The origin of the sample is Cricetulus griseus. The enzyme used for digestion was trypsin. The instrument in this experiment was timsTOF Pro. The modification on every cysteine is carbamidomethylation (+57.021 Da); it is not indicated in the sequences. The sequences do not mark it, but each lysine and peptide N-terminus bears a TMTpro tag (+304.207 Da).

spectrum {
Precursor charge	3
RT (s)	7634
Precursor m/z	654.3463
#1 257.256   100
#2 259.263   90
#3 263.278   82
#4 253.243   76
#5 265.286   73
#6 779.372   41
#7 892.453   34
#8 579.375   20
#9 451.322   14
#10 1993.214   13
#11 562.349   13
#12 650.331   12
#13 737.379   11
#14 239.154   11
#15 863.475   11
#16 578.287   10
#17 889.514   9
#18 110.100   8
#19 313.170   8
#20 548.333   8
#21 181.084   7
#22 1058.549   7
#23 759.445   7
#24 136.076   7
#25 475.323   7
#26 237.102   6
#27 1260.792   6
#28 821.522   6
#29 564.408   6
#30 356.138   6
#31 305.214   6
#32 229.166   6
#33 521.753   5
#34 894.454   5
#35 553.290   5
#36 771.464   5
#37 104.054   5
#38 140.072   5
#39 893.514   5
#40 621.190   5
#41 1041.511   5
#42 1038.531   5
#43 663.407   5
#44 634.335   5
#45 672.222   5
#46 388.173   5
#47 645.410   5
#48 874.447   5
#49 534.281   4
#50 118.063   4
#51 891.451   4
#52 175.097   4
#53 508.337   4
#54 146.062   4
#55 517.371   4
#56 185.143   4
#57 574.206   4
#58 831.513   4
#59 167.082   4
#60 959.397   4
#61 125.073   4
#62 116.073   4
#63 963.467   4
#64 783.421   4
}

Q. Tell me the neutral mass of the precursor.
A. The expression (m/z − 1.00728) × 3 evaluates to 1960.017 Da.

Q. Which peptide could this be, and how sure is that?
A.
- TEDELMEVMQK - 0.99

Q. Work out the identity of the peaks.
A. 104.054: immonium M; 305.214: cleaved tag; 451.322: y1; 562.349: y2-NH3; 579.375: y2; 650.331: b3; 779.372: b4; 874.447: b5-H2O; 892.453: b5